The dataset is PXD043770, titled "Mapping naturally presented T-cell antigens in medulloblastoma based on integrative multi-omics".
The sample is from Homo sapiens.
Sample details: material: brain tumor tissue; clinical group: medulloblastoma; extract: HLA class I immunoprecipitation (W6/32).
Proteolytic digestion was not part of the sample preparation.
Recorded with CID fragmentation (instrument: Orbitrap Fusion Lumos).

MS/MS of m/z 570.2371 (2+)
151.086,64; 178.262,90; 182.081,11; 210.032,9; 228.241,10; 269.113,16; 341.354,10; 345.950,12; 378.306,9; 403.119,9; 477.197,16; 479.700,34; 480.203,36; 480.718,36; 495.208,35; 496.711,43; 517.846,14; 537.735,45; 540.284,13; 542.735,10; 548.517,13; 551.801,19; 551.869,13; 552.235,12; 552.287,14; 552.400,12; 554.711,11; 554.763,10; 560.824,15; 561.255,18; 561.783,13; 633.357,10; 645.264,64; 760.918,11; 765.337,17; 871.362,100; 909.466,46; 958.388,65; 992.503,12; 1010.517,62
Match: RPM[Oxidation]DEPESY - highly likely, 90%
Elemental formula: C47H70N12O19S; Theoretical neutral mass: 1138.4601 Da; Intensity explained: 36%; Bonds covered: 3 of 8; Measured neutral mass: 1138.460 Da; Stretches of unproven order: R1-E5, P6-E7
Annotation:
151.086,64 unassigned; 178.262,90 unassigned; 182.081,11 y1+; 210.032,9 unassigned; 228.241,10 unassigned; 269.113,16 y2+; 341.354,10 unassigned; 345.950,12 unassigned; 378.306,9 unassigned; 403.119,9 unassigned; 477.197,16 y4-H2O+; 479.700,34 b8++; 480.203,36 b8++ iso1; 480.718,36 unassigned; 495.208,35 y4+; 496.711,43 unassigned; 517.846,14 unassigned; 537.735,45 unassigned; 540.284,13 unassigned; 542.735,10 unassigned; 548.517,13 unassigned; 551.801,19 unassigned; 551.869,13 unassigned; 552.235,12 unassigned; 552.287,14 unassigned; 552.400,12 unassigned; 554.711,11 unassigned; 554.763,10 unassigned; 560.824,15 unassigned; 561.255,18 unassigned; 561.783,13 unassigned; 633.357,10 unassigned; 645.264,64 b5+; 760.918,11 unassigned; 765.337,17 unassigned; 871.362,100 b7+; 909.466,46 unassigned; 958.388,65 b8+; 992.503,12 unassigned; 1010.517,62 unassigned
Probably mixed in: KTFEGNLTTK/2 at m/z 569.81, with 633.357 (y6+), 909.466 (y8+), 992.503 (b9+), 1010.517 (y9+)